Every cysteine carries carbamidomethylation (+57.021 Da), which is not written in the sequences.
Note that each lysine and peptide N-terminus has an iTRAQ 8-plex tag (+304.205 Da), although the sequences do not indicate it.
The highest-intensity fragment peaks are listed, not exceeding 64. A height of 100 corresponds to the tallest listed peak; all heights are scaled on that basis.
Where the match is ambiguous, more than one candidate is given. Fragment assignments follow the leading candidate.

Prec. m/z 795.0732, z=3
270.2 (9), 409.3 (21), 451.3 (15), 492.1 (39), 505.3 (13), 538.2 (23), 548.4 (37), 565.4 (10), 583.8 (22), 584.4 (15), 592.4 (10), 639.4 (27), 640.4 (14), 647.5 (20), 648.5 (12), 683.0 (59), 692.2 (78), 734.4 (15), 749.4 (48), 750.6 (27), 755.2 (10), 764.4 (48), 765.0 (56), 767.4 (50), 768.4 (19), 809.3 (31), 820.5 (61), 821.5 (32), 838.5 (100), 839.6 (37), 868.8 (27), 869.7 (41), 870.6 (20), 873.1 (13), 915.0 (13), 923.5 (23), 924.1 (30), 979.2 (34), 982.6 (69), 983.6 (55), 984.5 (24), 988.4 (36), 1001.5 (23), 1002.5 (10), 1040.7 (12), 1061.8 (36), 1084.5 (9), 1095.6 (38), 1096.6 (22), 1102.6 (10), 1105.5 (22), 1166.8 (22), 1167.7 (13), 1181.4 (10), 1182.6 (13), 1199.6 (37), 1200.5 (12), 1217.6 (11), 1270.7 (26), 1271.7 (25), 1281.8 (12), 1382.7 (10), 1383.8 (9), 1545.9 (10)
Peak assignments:
y3 +FSR: 409.3
y4 +E: 538.2
y5 +T: 639.4
y6 +Q: 767.4
y7 +A: 838.5
y8 +Y: 1001.5
y9 +T: 1102.6
y10 +D: 1217.6
b2 +TV: 505.3
b3 +S: 592.4
b6 +YNI: 982.6
b7 +L: 1095.6
b8 +A: 1166.8
b9 +D: 1281.8
b10 +T: 1382.7
b10(2+): 692.2
b11 +Y: 1545.9
b12(2+) +A: 809.3
b13(2+) +Q: 873.1
b14(2+) +T: 923.5
b15(2+) +E: 988.4
b16(2+) +F: 1061.8
b17(2+) +S: 1105.5
y7-18: 820.5
y9-18: 1084.5
y11-18: 1270.7
b10-18(2+): 683.0
b11-18(2+): 764.4
b15-18(2+): 979.2
y5 13C: 640.4
y6 13C: 768.4
y7-18 13C: 821.5
y7 13C: 839.6
b6 13C: 983.6
y8 13C: 1002.5
b7 13C: 1096.6
b8 13C: 1167.7
y11-18 13C: 1271.7
b10 13C: 1383.8
Suggested sequence: TVSYNILADTYAQTEFSR 0.99
Molecular formula: C99[13C]7H163N26[15N]O35 | Backbone bonds with an ion: 14 of 17 | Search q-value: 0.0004 | Precursor neutral mass: 2382.198 Da | Residues the ladder does not order: T1-V2, Y4-I6

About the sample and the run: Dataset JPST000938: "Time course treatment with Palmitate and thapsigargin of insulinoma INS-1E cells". The sample was taken from Rattus rattus. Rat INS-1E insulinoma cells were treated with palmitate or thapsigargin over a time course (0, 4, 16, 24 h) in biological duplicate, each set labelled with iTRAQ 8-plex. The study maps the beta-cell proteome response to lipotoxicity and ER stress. Sample conditions: material: INS-1E insulinoma cells; strain: INS-1E. The proteins had been digested by trypsin. Fragmentation by CID; spectra measured on LTQ Orbitrap Velos. Fragment tolerance: 0.5 m/z.